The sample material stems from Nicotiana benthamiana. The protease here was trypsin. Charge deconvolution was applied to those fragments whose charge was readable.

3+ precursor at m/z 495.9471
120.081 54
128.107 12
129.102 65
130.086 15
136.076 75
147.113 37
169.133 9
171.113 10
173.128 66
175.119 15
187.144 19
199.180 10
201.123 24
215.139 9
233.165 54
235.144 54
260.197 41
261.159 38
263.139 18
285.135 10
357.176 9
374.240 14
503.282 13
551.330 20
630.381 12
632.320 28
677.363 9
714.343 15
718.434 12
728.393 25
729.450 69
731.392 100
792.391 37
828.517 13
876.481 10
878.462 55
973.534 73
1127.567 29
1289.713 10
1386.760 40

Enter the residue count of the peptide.
14 residues in total.

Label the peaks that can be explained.
147.113	y1
260.197	y2
876.481	y8
973.534	y9
1289.713	y12
1386.760	y13
129.102	y1-H2O
130.086	y1-NH3
169.133	a2
120.081	Imm-F

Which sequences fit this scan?
- VPTSKPPFTVGDIK (99%)

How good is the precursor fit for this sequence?
Calculation gives m/z 495.9486, hence an error of -3.0 ppm.

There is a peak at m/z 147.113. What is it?
The signal at m/z 147.113 is annotated y1: the last residue (K), charge 1+.